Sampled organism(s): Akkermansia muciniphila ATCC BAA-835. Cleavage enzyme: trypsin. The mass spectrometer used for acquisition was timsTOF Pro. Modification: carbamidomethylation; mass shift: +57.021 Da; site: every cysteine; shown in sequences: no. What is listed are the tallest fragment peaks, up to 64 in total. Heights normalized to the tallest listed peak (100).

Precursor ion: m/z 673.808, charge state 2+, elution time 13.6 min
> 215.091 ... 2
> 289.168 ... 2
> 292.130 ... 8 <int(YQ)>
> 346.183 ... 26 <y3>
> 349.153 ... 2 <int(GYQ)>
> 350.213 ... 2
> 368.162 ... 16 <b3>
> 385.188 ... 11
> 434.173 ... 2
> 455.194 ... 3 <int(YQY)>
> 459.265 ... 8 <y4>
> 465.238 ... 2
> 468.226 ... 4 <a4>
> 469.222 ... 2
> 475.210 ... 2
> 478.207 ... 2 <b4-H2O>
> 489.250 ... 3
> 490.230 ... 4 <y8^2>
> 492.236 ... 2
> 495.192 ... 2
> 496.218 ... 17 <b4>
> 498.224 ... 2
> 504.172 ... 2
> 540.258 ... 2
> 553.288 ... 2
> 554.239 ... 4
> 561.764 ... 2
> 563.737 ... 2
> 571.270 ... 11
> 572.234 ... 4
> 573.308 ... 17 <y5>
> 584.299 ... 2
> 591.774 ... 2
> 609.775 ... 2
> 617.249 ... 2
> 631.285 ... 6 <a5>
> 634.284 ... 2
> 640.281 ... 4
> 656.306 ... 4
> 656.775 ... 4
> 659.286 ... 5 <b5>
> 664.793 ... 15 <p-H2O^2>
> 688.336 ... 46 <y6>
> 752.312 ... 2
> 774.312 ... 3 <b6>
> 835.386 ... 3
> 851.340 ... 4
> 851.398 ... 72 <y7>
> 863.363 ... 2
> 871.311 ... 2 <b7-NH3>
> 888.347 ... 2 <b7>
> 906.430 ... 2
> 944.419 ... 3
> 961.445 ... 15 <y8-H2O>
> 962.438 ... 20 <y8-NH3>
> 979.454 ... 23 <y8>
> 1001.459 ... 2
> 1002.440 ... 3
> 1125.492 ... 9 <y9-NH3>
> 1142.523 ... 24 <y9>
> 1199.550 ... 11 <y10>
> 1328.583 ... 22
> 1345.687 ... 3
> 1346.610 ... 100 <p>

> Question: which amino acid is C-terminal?
The residue is arginine (R).

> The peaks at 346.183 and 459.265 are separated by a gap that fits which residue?
That is a gap of 113.082, so it matches leucine or isoleucine (L/I) (residue mass 113.084).

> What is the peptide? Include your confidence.
FGYQYDNIGNR (99%)

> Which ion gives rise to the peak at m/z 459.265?
The signal at m/z 459.265 is annotated y4: the last 4 residues (IGNR), charge 1+.